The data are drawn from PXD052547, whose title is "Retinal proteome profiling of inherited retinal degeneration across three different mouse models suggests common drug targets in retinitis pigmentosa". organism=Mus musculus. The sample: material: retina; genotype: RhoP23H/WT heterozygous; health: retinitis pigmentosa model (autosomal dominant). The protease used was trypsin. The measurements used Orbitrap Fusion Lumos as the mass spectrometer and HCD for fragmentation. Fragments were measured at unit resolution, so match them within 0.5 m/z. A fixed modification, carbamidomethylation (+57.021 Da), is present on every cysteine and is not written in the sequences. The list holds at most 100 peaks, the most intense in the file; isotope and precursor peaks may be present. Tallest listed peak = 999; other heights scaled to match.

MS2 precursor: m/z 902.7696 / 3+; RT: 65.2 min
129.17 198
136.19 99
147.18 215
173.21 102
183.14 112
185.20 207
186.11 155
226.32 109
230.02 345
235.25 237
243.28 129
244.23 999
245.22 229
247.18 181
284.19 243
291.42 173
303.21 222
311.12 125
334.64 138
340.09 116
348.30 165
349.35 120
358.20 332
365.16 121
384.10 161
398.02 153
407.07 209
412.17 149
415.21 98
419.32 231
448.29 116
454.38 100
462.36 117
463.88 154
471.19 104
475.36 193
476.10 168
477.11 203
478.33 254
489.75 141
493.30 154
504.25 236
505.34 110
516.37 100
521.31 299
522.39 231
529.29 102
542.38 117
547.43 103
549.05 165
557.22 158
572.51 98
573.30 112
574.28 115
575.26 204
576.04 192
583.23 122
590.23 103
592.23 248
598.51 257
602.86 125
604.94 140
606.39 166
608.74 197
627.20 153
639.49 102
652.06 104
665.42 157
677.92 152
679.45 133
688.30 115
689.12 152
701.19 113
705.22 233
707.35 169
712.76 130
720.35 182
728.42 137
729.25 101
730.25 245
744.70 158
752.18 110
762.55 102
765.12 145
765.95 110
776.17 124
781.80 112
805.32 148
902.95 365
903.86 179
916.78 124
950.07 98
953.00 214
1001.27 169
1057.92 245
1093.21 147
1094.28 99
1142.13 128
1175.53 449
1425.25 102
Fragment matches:
- y1-H2O, 129.17
- imm(Y), 136.19
- y1, 147.18
- b2, 173.21
- b3, 230.02
- y2, 244.23
- b4, 358.20
- y4, 478.33
- a5, 493.30
- b5-NH3, 504.25
- b5, 521.31
- b6-H2O, 574.28
- b6-NH3, 575.26
- b6, 592.23
- y13++, 701.19
- y15++, 765.12
- y20++, 1001.27
- y22++, 1093.21
Best hit: DGGQYALVAACAAGGQGHAMIVEAYPK picked at isotope +1
Posterior probability: 85%
Modified residues: only the fixed ones; Molecular formula: C117H181N33O37S2; Matched intensity: 25%; Bonds covered: 11 of 26; Neutral mass: 2705.287 Da (M+1 peak)